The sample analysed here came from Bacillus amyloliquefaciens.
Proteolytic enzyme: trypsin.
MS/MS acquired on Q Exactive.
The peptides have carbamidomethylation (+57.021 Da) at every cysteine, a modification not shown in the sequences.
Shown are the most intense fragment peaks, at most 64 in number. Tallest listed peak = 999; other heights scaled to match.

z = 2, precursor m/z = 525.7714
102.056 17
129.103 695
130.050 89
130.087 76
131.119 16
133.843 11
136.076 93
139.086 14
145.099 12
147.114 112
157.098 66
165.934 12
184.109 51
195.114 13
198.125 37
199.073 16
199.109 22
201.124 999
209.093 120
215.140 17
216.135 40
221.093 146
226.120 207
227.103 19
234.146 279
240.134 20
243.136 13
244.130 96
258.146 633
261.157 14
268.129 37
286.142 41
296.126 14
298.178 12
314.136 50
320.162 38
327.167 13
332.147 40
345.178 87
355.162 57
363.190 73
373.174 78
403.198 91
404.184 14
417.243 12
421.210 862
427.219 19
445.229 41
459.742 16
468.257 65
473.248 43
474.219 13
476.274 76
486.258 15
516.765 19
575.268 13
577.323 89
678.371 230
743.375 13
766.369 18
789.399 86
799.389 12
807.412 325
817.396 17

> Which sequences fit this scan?
DKETTLESK
Estimated probability: 99%

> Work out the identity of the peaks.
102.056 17 imm. E
129.103 695 y1-18
130.050 89 ?
130.087 76 y1-17
131.119 16 ?
133.843 11 ?
136.076 93 ?
139.086 14 ?
145.099 12 ?
147.114 112 y1
157.098 66 ?
165.934 12 ?
184.109 51 ?
195.114 13 ?
198.125 37 ?
199.073 16 ?
199.109 22 ?
201.124 999 ?
209.093 120 ?
215.140 17 ?
216.135 40 a2
221.093 146 ?
226.120 207 b2-18
227.103 19 b2-17
234.146 279 y2
240.134 20 ?
243.136 13 ?
244.130 96 b2
258.146 633 ?
261.157 14 ?
268.129 37 ?
286.142 41 ?
296.126 14 ?
298.178 12 ?
314.136 50 internal ETT-18
320.162 38 ?
327.167 13 ?
332.147 40 internal ETT
345.178 87 a3
355.162 57 b3-18
363.190 73 y3
373.174 78 b3
403.198 91 ?
404.184 14 ?
417.243 12 ?
421.210 862 ?
427.219 19 ?
445.229 41 internal ETTL
459.742 16 y8-17^2
468.257 65 y8^2
473.248 43 ?
474.219 13 b4
476.274 76 y4
486.258 15 ?
516.765 19 precursor-18^2
575.268 13 b5
577.323 89 y5
678.371 230 y6
743.375 13 ?
766.369 18 ?
789.399 86 y7-18
799.389 12 b7-18
807.412 325 y7
817.396 17 b7

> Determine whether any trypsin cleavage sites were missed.
Yes: after K2 (1 in all).